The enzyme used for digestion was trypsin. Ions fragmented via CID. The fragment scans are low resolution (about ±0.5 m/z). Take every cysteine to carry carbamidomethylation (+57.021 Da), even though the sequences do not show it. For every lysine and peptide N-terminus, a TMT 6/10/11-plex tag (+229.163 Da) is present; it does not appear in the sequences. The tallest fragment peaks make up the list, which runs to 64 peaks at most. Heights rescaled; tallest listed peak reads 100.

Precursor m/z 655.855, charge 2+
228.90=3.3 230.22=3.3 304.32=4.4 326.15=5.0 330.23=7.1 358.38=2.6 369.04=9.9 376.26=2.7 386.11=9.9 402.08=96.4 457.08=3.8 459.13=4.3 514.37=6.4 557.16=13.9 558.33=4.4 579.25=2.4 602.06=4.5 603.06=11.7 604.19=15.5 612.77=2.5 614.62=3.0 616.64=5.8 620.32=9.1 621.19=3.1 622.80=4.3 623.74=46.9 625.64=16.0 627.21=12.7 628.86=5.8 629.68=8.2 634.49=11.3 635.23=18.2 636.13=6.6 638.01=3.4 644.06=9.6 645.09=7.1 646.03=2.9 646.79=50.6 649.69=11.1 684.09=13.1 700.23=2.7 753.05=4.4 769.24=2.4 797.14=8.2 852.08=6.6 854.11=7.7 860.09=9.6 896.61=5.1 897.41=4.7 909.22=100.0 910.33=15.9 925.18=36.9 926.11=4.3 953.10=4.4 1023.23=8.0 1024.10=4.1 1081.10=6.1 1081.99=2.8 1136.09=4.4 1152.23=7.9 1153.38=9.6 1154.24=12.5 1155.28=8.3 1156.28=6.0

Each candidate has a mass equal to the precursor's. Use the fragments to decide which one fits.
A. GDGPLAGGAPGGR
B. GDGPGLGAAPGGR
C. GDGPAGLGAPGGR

C. The b and y ions that match come to 12 for A, 10 for B and 14 for C.

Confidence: 99%
Labelled peaks:
ion	m/z
y4	386.11
y5	457.08
y11	909.22
b2	402.08
b3	459.13
b7	797.14
b8	854.11
b9	925.18
y4-NH3	369.04
a7	769.24
y7 or b5	627.21
y8 or b6	684.09
prec-H2O++	646.79
y11 isotope	910.33
b9 isotope	926.11